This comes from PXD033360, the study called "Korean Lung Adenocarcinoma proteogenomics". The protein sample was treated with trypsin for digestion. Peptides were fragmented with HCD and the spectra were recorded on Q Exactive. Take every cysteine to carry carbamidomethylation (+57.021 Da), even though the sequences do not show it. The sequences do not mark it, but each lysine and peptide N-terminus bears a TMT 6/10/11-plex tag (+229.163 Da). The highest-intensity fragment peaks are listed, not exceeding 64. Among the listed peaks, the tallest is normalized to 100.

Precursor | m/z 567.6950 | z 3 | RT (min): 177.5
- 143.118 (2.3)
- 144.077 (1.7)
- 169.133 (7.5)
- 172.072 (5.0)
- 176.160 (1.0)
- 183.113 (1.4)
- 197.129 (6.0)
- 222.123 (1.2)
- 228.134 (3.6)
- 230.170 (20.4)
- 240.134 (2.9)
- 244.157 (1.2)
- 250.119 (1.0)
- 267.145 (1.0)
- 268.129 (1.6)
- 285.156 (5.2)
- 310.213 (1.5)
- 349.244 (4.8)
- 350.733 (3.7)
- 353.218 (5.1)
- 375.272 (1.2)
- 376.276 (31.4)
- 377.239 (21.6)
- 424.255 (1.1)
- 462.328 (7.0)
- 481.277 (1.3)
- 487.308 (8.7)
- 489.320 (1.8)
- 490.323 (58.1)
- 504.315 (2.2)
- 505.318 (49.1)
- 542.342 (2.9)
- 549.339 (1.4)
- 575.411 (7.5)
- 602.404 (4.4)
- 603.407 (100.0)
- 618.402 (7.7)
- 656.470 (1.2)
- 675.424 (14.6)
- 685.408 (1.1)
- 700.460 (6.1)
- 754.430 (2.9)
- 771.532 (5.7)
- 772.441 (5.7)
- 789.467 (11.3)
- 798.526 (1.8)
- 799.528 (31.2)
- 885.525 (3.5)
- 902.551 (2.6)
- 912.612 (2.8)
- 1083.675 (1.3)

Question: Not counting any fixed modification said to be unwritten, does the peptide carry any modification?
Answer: None to report.

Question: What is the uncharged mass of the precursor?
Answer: 1700.063 Da, the result of (m/z minus 1.00728) times 3.

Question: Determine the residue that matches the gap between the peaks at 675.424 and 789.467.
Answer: Gap: 114.043 | Match: asparagine (N) | Residue mass: 114.043

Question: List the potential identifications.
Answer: FLIPVLNGLEK
Certainty: confident

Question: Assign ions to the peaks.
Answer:
ion	m/z
y1	376.276
y2	505.318
y3	618.402
y4	675.424
y5	789.467
y6	902.551
b1	377.239
b2	490.323
b3	603.407
b4	700.460
b5	799.528
b6	912.612
b8	1083.675
y2-H2O	487.308
y2-H2O++	244.157
y5-NH3	772.441
y6-NH3	885.525
a1	349.244
a2	462.328
a3	575.411
a5	771.532
int(NG-CO)	144.077
int(PV-CO)	169.133
int(NG)	172.072
int(PV)	197.129
int(LN)	228.134
int(LNG)	285.156
int(IPV)	310.213
int(PVLN)	424.255
int(PVLNG)	481.277
intact tag	230.170

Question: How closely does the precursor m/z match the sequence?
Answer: Referenced to the computed m/z of 567.6954, the error is -0.6 ppm.

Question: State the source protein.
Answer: Symplekin (SYMPK, Q92797), residues 890 to 900.

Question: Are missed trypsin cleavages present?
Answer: There are none.